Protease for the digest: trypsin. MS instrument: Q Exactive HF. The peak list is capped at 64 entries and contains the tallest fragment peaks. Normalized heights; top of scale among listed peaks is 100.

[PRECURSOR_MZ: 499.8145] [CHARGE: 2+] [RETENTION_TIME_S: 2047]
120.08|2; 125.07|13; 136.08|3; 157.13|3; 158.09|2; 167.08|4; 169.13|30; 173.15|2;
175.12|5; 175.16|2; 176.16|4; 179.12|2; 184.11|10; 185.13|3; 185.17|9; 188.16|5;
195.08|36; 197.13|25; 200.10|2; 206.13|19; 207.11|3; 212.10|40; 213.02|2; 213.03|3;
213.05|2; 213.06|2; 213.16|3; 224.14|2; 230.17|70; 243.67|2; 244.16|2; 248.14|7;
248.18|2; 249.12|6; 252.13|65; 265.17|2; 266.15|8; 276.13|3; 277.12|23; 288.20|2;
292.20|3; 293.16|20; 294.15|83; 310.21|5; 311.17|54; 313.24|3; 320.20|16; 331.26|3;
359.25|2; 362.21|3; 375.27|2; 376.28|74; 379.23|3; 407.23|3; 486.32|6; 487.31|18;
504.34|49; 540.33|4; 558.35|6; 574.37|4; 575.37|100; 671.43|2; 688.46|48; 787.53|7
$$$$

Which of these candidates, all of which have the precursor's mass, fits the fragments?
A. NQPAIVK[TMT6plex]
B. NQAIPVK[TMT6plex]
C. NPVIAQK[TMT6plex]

C, NPVIAQK[TMT6plex].

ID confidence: 99%
Fragment matches:
157.13 → int IA-CO
169.13 → int PV-CO
184.11 → a2
185.13 → int IA
185.17 → int VI-CO
195.08 → b2-NH3
197.13 → int PV
200.10 → int AQ
212.10 → b2
213.16 → int VI
230.17 → whole tag
293.16 → b3-H2O
294.15 → b3-NH3
310.21 → int PVI
311.17 → b3
359.25 → y1-NH3
376.28 → y1
407.23 → b4-NH3
486.32 → y2-H2O
487.31 → y2-NH3
504.34 → y2
558.35 → y3-NH3
575.37 → y3
671.43 → y4-NH3
688.46 → y4
787.53 → y5